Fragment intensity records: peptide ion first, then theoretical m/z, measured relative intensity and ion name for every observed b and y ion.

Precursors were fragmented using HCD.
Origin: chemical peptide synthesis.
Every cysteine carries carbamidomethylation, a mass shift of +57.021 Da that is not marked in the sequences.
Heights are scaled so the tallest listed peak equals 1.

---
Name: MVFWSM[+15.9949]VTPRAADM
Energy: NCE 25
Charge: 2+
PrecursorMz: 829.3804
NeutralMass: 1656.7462
mz_array: [660.31, 1094.50, 761.36, 714.33, 231.12, 378.18, 1280.58, 860.43, 1007.46, 640.79, 1427.64, 564.26, 1095.50, 798.33, 754.85, 998.45, 897.40, 651.30, 547.75, 265.09, 150.06]
intensity_array: [1.000, 0.921, 0.688, 0.534, 0.508, 0.486, 0.379, 0.316, 0.275, 0.269, 0.238, 0.195, 0.188, 0.135, 0.125, 0.115, 0.104, 0.077, 0.052, 0.049, 0.031]
annotation: ["y6", "y10", "y7", "y12(2+)", "b2", "b3", "y11", "y8", "y9", "y11(2+)", "y12", "b4", "b9", "b6", "b13(2+)", "b8", "b7", "b5", "y10(2+)", "y2", "y1"]

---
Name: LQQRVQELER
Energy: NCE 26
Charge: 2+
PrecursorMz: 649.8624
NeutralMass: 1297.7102
mz_array: [175.12, 1124.61, 882.48, 417.25, 995.56, 773.42, 242.15, 526.31, 529.29, 562.81, 546.29]
intensity_array: [1.000, 0.866, 0.541, 0.519, 0.182, 0.101, 0.089, 0.079, 0.064, 0.062, 0.058]
annotation: ["y1", "b9", "b7", "y3", "b8", "y6", "b2", "b4", "y8(2+)", "b9(2+)", "y4"]

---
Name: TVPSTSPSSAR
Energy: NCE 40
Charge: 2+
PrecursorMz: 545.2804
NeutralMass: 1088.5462
mz_array: [792.38, 889.44, 517.27, 705.35, 604.30, 175.12, 445.22, 201.12, 259.14, 420.22]
intensity_array: [1.000, 0.880, 0.769, 0.646, 0.430, 0.243, 0.241, 0.186, 0.183, 0.063]
annotation: ["y8", "y9", "y5", "y7", "y6", "y1", "y9(2+)", "b2", "y5(2+)", "y4"]

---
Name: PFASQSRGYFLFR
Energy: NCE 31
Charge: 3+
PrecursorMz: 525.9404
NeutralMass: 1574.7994
mz_array: [739.88, 666.35, 630.83, 245.13, 175.12, 316.17, 587.31, 218.14, 523.28, 802.42]
intensity_array: [1.000, 0.991, 0.166, 0.119, 0.050, 0.029, 0.028, 0.026, 0.025, 0.016]
annotation: ["y12(2+)", "y11(2+)", "y10(2+)", "b2", "y1", "b3", "y9(2+)", "y3(2+)", "y8(2+)", "y6"]

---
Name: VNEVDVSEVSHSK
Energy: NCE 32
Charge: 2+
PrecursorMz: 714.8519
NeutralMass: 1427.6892
mz_array: [987.47, 343.16, 773.38, 214.12, 1086.54, 1215.59, 872.45, 458.24, 665.32, 371.20, 686.35, 608.30, 557.30, 442.23, 557.26, 1329.63, 543.77, 234.14]
intensity_array: [1.000, 0.831, 0.671, 0.650, 0.448, 0.314, 0.298, 0.233, 0.173, 0.128, 0.111, 0.105, 0.082, 0.081, 0.072, 0.067, 0.064, 0.056]
annotation: ["y9", "b3", "y7", "b2", "y10", "y11", "y8", "y4", "y12(2+)", "y3", "y6", "y11(2+)", "y5", "b4", "b5", "y12", "y10(2+)", "y2"]

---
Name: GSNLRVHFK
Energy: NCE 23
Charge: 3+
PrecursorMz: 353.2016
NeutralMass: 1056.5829
mz_array: [457.27, 500.79, 400.25, 145.06, 294.18, 147.11, 343.71, 431.24, 456.25, 530.31, 382.71, 528.29, 259.10, 264.65, 627.36, 686.41, 764.42, 216.12, 265.66]
intensity_array: [1.000, 0.346, 0.267, 0.125, 0.119, 0.075, 0.058, 0.041, 0.032, 0.025, 0.022, 0.014, 0.010, 0.009, 0.009, 0.008, 0.008, 0.006, 0.004]
annotation: ["y7(2+)", "y8(2+)", "y6(2+)", "b2", "y2", "y1", "y5(2+)", "y3", "b8(2+)", "y4", "b7(2+)", "b5", "b3", "b5(2+)", "b6", "y5", "b7", "y3(2+)", "y4(2+)"]

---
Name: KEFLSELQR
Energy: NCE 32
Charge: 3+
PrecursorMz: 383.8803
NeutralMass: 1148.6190
mz_array: [416.26, 303.18, 175.12, 405.21, 545.30, 258.14, 632.34, 518.30, 734.37, 208.63, 605.33]
intensity_array: [1.000, 0.787, 0.657, 0.428, 0.374, 0.249, 0.244, 0.182, 0.045, 0.045, 0.043]
annotation: ["y3", "y2", "y1", "b3", "y4", "b2", "y5", "b4", "b6", "y3(2+)", "b5"]

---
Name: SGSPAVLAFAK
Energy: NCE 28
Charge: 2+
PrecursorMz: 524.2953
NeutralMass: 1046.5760
mz_array: [408.75, 816.50, 648.41, 719.45, 452.27, 232.09, 549.34, 145.06, 436.26, 365.22, 903.53, 218.15, 147.11, 400.18, 499.25, 960.55, 612.34, 329.15, 683.37, 830.44, 360.23, 901.48, 324.71]
intensity_array: [1.000, 0.292, 0.172, 0.131, 0.128, 0.109, 0.108, 0.071, 0.057, 0.028, 0.027, 0.023, 0.019, 0.017, 0.013, 0.010, 0.004, 0.003, 0.001, 0.001, 0.001, 0.001, 0.001]
annotation: ["y8(2+)", "y8", "y6", "y7", "y9(2+)", "b3", "y5", "b2", "y4", "y3", "y9", "y2", "y1", "b5", "b6", "y10", "b7", "b4", "b8", "b9", "y7(2+)", "b10", "y6(2+)"]

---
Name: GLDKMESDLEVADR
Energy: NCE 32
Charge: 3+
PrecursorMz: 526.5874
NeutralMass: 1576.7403
mz_array: [460.25, 589.29, 361.18, 876.38, 175.12, 674.32, 989.46, 702.38, 290.15, 171.11, 545.28, 1118.50, 704.32, 286.14, 904.44, 230.63, 761.35, 817.41, 1033.48, 414.23, 438.69]
intensity_array: [1.000, 0.768, 0.720, 0.631, 0.374, 0.144, 0.136, 0.136, 0.127, 0.123, 0.104, 0.073, 0.060, 0.054, 0.050, 0.041, 0.040, 0.040, 0.038, 0.024, 0.013]
annotation: ["y4", "y5", "y3", "b8", "y1", "b6", "b9", "y6", "y2", "b2", "b5", "b10", "y12(2+)", "b3", "y8", "y4(2+)", "b7", "y7", "y9", "b4", "b8(2+)"]

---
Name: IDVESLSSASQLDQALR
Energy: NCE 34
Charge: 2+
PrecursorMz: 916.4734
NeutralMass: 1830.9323
mz_array: [1175.60, 1088.57, 487.30, 930.50, 229.12, 1375.72, 1001.54, 1288.69, 175.12, 602.33, 715.41, 328.19, 843.47, 1504.76, 359.24, 288.20, 544.26, 457.23, 657.35, 744.38, 1718.86, 1603.83]
intensity_array: [1.000, 0.519, 0.467, 0.442, 0.416, 0.340, 0.306, 0.224, 0.185, 0.157, 0.147, 0.146, 0.130, 0.115, 0.090, 0.060, 0.058, 0.057, 0.024, 0.009, 0.008, 0.006]
annotation: ["y11", "y10", "y4", "y8", "b2", "y13", "y9", "y12", "y1", "y5", "y6", "b3", "y7", "y14", "y3", "y2", "b5", "b4", "b6", "b7", "y16", "y15"]

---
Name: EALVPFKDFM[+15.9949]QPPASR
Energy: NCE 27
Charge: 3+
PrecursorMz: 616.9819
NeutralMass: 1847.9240
mz_array: [718.85, 314.17, 527.29, 768.39, 201.09, 596.79, 710.35, 824.93, 670.33, 1064.48, 430.24, 655.35, 413.24, 264.15, 949.46, 1192.58, 802.39, 860.45, 175.12, 262.15, 597.80]
intensity_array: [1.000, 0.159, 0.138, 0.120, 0.119, 0.066, 0.046, 0.045, 0.039, 0.037, 0.033, 0.031, 0.025, 0.024, 0.020, 0.017, 0.015, 0.006, 0.005, 0.004, 0.004]
annotation: ["y12(2+)", "b3", "y5", "y13(2+)", "b2", "y10(2+)", "b12(2+)", "y14(2+)", "y11(2+)", "y9", "y4", "y6", "b4", "y5(2+)", "y8", "y10", "y7", "y15(2+)", "y1", "y2", "b10(2+)"]

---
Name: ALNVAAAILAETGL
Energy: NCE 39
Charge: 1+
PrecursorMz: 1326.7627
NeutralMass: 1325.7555
mz_array: [299.17, 398.24, 185.13, 540.31, 611.35, 469.28, 724.44, 189.12, 290.17, 132.10, 837.52]
intensity_array: [1.000, 0.736, 0.655, 0.543, 0.413, 0.407, 0.078, 0.045, 0.039, 0.024, 0.009]
annotation: ["b3", "b4", "b2", "b6", "b7", "b5", "b8", "y2", "y3", "y1", "b9"]